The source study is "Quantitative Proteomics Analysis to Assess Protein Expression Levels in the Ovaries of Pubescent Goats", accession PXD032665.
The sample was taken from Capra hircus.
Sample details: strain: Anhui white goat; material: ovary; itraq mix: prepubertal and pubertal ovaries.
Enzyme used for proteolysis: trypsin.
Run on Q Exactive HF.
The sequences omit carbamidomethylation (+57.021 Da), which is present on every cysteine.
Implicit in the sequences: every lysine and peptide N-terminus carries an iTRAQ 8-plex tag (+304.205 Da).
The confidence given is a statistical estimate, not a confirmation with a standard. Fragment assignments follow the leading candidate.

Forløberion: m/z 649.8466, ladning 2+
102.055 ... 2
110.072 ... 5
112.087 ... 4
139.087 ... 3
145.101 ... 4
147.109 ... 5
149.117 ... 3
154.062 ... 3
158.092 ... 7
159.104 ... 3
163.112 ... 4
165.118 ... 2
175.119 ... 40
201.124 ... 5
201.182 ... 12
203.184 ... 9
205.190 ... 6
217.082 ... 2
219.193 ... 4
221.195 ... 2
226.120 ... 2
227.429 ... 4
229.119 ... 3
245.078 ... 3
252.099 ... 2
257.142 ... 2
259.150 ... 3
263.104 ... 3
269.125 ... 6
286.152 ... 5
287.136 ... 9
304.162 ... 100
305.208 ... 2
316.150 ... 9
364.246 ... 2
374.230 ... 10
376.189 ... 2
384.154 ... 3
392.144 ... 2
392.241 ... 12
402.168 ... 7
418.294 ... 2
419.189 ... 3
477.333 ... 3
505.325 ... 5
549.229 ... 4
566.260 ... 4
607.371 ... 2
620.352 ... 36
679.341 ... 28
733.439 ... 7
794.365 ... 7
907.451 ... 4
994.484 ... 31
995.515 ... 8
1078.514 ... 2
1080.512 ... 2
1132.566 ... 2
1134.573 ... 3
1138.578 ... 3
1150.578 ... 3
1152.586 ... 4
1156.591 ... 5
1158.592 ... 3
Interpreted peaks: 102.055 -> immonium E; 112.087 -> immonium R-NH3; 158.092 -> y1-NH3; 175.119 -> y1; 201.124 -> internal LD-CO; 217.082 -> internal DE-CO; 229.119 -> internal LD; 245.078 -> internal DE; 263.104 -> internal FD; 286.152 -> y2-H2O; 287.136 -> y2-NH3; 304.162 -> y2; 364.246 -> a1; 376.189 -> internal DIF; 392.144 -> internal FDE; 392.241 -> b1; 419.189 -> y3; 477.333 -> a2; 505.325 -> b2; 549.229 -> y4-NH3; 566.260 -> y4; 620.352 -> b3; 679.341 -> y5; 733.439 -> b4; 794.365 -> y6; 907.451 -> y7
Ranked matches:
#1 SLDIFDER (prob. 99%)
Mods: only the fixed ones | Mass error: -2.6 ppm | Bonds covered: 7 of 7 | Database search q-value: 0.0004 | Measured neutral mass: 1297.679 Da